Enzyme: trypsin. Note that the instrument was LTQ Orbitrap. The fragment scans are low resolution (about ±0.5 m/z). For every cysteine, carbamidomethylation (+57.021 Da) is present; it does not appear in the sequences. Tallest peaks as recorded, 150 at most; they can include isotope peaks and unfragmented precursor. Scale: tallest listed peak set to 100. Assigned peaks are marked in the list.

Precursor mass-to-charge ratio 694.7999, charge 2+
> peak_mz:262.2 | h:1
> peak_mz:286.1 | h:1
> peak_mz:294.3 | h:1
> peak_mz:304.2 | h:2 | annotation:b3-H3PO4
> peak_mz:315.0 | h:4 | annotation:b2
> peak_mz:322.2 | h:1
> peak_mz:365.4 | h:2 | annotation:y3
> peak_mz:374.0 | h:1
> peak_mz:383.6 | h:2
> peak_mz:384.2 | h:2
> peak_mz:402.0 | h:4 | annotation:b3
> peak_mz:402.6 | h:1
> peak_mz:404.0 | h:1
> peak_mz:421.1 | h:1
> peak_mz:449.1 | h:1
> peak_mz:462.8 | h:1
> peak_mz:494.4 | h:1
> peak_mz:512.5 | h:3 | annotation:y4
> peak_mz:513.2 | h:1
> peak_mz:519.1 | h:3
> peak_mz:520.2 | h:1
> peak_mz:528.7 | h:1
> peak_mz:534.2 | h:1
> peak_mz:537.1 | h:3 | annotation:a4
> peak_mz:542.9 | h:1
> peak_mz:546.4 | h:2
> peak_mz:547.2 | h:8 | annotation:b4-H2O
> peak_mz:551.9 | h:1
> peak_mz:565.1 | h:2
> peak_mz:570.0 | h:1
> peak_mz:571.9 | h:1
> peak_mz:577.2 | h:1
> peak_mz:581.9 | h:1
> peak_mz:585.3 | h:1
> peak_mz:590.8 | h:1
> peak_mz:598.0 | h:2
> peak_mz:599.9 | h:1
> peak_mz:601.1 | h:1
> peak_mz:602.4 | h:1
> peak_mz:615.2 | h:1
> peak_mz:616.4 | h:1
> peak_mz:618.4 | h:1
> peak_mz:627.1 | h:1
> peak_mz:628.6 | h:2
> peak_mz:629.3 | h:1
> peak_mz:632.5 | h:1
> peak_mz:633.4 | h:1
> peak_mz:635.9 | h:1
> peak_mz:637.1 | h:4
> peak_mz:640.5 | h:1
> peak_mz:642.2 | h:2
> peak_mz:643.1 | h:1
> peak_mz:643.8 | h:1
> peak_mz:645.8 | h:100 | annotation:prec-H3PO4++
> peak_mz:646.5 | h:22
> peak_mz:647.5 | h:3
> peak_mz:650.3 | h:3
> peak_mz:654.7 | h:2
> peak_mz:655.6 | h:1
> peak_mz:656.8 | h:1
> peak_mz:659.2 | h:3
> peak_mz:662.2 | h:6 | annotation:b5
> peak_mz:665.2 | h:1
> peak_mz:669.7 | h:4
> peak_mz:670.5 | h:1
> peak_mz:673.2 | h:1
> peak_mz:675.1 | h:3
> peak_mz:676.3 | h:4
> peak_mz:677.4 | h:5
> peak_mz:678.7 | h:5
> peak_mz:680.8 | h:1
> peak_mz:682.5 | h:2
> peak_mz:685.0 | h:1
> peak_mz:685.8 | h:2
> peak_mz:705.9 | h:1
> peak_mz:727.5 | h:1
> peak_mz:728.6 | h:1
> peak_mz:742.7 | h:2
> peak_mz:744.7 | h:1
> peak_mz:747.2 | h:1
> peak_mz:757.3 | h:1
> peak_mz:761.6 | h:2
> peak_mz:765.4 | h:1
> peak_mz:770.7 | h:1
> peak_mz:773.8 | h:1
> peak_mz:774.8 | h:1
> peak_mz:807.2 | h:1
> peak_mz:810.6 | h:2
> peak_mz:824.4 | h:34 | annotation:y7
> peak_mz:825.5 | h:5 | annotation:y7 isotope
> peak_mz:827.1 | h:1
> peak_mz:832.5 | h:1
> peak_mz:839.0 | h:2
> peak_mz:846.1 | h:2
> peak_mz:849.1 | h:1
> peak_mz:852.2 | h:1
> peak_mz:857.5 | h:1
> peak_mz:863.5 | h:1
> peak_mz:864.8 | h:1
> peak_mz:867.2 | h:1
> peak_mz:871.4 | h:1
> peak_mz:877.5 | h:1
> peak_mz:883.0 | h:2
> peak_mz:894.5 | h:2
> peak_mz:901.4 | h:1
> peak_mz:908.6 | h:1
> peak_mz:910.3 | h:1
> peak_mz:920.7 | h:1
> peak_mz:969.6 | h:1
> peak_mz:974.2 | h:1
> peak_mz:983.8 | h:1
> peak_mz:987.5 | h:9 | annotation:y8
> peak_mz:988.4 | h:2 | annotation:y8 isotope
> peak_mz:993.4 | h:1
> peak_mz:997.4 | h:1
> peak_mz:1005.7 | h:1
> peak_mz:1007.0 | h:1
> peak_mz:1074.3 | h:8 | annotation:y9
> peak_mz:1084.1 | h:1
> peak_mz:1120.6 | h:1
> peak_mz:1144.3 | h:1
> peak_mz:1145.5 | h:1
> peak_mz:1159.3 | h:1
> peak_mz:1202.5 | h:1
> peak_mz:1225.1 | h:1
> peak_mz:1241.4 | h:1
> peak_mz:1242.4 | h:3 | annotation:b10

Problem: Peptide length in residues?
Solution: 11 amino acid residues.

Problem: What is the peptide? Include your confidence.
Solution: S(ph)FSYPNTFAFK
Estimated confidence: near certain, 98%
Competing matches: none

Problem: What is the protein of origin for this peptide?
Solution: CBS domain-containing protein CBSCBSPB4 (CBSCBSPB4, Q0WLC7), residues 407 to 417; it is shared, with other genes numbering 2.

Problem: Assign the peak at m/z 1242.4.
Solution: The m/z 1242.4 peak is b10, meaning the first 10 residues (SFSYPNTFAF), charge 1+.

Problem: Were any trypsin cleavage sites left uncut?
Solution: No missed cleavages.

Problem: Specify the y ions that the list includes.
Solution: y3, y4, y7, y8 and y9.